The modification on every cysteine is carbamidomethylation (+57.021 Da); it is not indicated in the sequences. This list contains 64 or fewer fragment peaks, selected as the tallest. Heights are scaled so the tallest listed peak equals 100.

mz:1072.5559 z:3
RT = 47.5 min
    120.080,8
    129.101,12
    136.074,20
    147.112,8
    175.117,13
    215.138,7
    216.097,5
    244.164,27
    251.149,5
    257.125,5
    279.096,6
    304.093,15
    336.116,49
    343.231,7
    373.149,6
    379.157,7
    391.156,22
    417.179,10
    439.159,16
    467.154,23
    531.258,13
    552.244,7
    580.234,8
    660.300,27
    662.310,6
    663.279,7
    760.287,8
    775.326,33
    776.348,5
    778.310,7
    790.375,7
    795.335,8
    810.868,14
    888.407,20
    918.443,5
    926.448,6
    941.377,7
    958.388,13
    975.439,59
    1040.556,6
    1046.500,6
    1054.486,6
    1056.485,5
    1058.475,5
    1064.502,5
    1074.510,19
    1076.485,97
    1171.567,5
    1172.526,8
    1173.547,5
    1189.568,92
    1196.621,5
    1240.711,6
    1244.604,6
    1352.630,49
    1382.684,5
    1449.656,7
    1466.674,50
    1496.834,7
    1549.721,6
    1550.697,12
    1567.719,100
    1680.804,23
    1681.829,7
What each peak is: 244.16 (y2), 810.87 (b15 2+), 129.10 (y1-H2O), 147.11 (y1), 790.38 (b8), 1496.83 (y15), 343.23 (y3), 1240.71 (y12), 1046.50 (b10), 251.15 (b2), 918.44 (b9)
Rank 1: HIGPDAAQQQEM(+15.99)LNAVGAQSLNALTGQIVPK
Confidence: 90%
Theoretical neutral mass: 3214.6405 Da
Order not shown by the fragments: H1-I2, G3-Q8, E11-A15, G17-Q19, S20-I28

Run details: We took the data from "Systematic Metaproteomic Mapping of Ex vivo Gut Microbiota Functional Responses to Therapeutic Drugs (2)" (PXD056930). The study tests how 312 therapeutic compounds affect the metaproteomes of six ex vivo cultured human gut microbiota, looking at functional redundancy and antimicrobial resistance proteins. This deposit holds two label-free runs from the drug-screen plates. Sample details: organism: human gut metagenome; material: feces (ex vivo cultured gut microbiota). Proteins were proteolysed with trypsin. Note that the data were acquired on Orbitrap Exploris 480 with HCD fragmentation.